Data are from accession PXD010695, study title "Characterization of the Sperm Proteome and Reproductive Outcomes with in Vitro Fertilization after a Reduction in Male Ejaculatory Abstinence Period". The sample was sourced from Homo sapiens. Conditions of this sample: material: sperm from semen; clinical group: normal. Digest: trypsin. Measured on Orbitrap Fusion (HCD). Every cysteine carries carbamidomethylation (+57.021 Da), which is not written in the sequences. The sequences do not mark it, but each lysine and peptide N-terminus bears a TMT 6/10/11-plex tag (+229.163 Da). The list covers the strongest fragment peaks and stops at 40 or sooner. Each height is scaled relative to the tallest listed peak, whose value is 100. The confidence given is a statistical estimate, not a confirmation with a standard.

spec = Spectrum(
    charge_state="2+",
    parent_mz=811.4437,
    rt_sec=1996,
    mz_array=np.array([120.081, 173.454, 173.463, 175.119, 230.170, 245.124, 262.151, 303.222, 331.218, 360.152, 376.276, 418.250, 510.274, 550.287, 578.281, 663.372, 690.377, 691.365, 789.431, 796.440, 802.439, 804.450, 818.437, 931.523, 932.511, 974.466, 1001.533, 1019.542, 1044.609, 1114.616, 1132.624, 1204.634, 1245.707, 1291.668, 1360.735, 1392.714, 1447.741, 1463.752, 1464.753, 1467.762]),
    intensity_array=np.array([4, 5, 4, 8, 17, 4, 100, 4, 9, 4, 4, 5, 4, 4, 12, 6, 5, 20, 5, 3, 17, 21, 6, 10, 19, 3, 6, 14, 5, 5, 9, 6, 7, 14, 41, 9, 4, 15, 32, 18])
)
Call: TSCIIQSILDSR
Probability: 99%
Chemical formula: C65[13C]4H121N18[15N]O23S
Monoisotopic mass: 1620.8708 Da
Precursor mass error: +1.3 ppm
Share of listed intensity explained: 77%
Cleavages seen: 11 of 11
Protein: Fucose-1-phosphate guanylyltransferase (FPGT, O14772)
Protein positions: 412-423
Organism: Homo sapiens
Measured neutral mass: 1620.873 Da
Order not shown by the fragments: none
Labelled peaks: 175.119 y(1); 230.170 whole tag; 245.124 y(2)-17; 262.151 y(2); 303.222 a(1); 331.218 b(1); 360.152 y(3)-17; 418.250 b(2); 550.287 a(3); 578.281 b(3); 663.372 a(4); 690.377 y(6); 691.365 b(4); 802.439 p-18^2; 804.450 b(5); 818.437 y(7); 931.523 y(8); 932.511 b(6); 1001.533 b(7)-18; 1019.542 b(7); 1044.609 y(9); 1114.616 b(8)-18; 1132.624 b(8); 1204.634 y(10); 1245.707 b(9); 1291.668 y(11); 1360.735 b(10)